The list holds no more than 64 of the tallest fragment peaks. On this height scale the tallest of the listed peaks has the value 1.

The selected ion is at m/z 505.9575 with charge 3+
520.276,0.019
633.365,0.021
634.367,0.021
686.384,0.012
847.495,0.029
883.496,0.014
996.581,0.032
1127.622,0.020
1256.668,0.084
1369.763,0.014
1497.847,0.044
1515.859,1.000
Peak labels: 520.276 y4; 633.365 y5 +I; 847.495 y6 +K[+86.0368]; 883.496 b7; 996.581 b8 +I; 1127.622 b9 +M; 1256.668 b10 +E; 1369.763 b11 +I; 1515.859 precursor
Rank 1: RKPASEK[+86.0368]IMEIK
Match probability: 85%
Other candidates: RK[+86.0368]PASEKIMEIK [5%]
The fragments leave the site open.
Elemental formula: C66H118N18O20S
Theoretical neutral mass: 1514.8490 Da
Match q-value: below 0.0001
From protein: Disks large homolog 1 (Dlg1, Q811D0)
Protein positions: 310-321

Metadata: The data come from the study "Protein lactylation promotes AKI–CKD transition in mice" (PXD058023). The material is from Mus musculus. Cleaved with trypsin. For these measurements the instrument was timsTOF Pro. Where isotope peaks gave a fragment's charge, it was converted to its singly charged m/z.